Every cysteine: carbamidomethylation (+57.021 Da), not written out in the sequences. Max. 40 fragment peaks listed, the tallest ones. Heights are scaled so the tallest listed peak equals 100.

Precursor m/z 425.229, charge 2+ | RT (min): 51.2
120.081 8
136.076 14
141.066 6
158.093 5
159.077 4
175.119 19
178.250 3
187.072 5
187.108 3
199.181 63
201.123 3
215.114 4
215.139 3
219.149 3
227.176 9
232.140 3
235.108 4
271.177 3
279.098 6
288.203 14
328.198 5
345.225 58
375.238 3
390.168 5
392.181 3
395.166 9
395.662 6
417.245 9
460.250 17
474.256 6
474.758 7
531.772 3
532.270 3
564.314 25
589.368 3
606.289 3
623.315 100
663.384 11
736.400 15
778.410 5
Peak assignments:
ion	m/z
y4	564.314
y1	175.119
y2	288.203
y5	663.384
y3	417.245
immonium F	120.081
b2	187.072
y6	778.410
y1-NH3	158.093
a2	159.077
y2-NH3	271.177
Call: ADVFEIR (very strong)
Elemental formula: C38H60N10O12 | Matched intensity: 23% | Cleavages seen: 6 of 6 | Observed mass: 848.443 Da | Specificity: one end was not made by the enzyme

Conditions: Species sampled: Moorella thermoacetica ATCC 39073. Conditions of this sample: strain: ATCC 39073. enzyme=trypsin. MS/MS on Orbitrap Fusion Lumos, fragmentation by HCD.